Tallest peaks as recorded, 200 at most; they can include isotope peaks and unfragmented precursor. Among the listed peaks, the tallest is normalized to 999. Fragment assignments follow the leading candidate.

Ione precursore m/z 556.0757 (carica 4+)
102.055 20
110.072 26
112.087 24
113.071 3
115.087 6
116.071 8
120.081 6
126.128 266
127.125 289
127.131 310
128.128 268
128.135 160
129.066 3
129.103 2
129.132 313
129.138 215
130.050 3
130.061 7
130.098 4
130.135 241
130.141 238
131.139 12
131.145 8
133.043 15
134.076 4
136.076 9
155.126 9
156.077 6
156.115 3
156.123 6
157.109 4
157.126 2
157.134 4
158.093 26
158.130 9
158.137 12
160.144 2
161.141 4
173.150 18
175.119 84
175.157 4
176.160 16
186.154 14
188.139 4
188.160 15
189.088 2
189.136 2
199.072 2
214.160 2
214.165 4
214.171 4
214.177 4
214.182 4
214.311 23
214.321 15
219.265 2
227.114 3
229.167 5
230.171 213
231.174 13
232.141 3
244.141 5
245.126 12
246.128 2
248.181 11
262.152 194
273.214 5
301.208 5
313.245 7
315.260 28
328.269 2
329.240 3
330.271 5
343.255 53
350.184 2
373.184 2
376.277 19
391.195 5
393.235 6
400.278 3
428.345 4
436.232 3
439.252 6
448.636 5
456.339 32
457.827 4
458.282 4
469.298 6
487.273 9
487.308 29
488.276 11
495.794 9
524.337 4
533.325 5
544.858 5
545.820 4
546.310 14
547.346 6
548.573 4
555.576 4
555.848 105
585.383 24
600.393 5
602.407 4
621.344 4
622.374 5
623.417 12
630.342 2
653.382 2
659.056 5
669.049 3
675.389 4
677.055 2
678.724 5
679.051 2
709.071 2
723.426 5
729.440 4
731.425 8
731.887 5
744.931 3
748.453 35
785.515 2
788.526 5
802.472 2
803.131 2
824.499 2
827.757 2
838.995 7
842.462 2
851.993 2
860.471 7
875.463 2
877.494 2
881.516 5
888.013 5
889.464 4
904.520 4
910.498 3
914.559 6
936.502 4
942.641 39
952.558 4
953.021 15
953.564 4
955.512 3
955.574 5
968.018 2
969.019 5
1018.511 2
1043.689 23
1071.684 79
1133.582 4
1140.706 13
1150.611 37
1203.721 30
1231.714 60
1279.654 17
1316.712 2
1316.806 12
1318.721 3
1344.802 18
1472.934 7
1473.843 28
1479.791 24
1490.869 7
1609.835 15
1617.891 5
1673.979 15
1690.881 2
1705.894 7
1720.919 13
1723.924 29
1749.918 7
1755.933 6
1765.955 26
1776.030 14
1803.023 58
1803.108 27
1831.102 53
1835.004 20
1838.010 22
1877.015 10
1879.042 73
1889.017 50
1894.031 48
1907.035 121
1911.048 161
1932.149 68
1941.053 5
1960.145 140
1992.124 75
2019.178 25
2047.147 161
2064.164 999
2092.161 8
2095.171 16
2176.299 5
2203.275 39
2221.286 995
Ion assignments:
* 175.119 = y1 +R
* 262.152 = y2 +S
* 391.195 = y3 +E
* 748.453 = y4 +K(tmt)
* 877.494 = y5 +E
* 439.252 = y5^2
* 495.794 = y6^2 +L
* 1150.611 = y7 +C(cam)
* 1279.654 = y8 +E
* 546.310 = y9^3 +K(tmt)
* 1765.955 = y10 +E
* 1879.042 = y11 +I
* 343.255 = b1 +(tmt)-L
* 456.339 = b2 +I
* 585.383 = b3 +E
* 942.641 = b4 +K(tmt)
* 1071.684 = b5 +E
* 1231.714 = b6 +C(cam)
* 1344.802 = b7 +L
* 1473.843 = b8 +E
* 1831.102 = b9 +K(tmt)
* 1960.145 = b10 +E
* 157.109 = y1-H2O
* 158.093 = y1-NH3
* 244.141 = y2-H2O
* 245.126 = y2-NH3
* 373.184 = y3-H2O
* 731.425 = y4-NH3
* 860.471 = y5-NH3
* 1133.582 = y7-NH3
* 315.260 = a1
* 428.345 = a2
* 1043.689 = a5
* 1203.721 = a6
* 1316.806 = a7
* 1803.108 = a9
* 1932.149 = a10
* 2221.286 = p
* 600.393 = int IEK(tmt)
* 729.440 = int IEK(tmt)E
* 102.055 = Imm-E
* 112.087 = Imm-R-NH3
* 133.043 = Imm-C(cam)
* 230.171 = whole tag
* 126.128 = reporter ion
* 127.125 = reporter ion
* 127.131 = reporter ion
* 128.128 = reporter ion
* 128.135 = reporter ion
* 129.132 = reporter ion
* 129.138 = reporter ion
* 130.135 = reporter ion
* 130.141 = reporter ion
* 131.139 = reporter ion
* 131.145 = reporter ion
* 231.174 = whole tag isotope
* 246.128 = y2-NH3 isotope
Proposed peptide: (tmt)-LIEK(tmt)EC(cam)LEK(tmt)ESR
Conf.: near certain
Modifications: a TMT 6/10/11-plex tag on the N-terminus, a TMT 6/10/11-plex tag on K4, carbamidomethylation on C6 and a TMT 6/10/11-plex tag on K9
Precursor mass error: -0.9 ppm
Share of listed intensity explained: 64%
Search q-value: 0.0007
Taxon: Homo sapiens
Order not fixed by the main ion series: none

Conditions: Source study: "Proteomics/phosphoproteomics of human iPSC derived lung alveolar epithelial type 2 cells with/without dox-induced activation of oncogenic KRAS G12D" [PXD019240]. Material from Homo sapiens was analysed. Conditions of this sample: strain: iPSC line with NKX2-1 GFP and SFTPC tdTomato reporters; material: iPSC-derived alveolar epithelial type 2 cells; genotype: doxycycline-inducible KRAS G12D in AAVS1; extract: whole proteome; tmt mix: doxycycline vs vehicle. Enzymatic digestion was performed using trypsin. Spectra were acquired on Q Exactive HF-X. Fragments with a clear isotope pattern were recalculated as singly charged ions.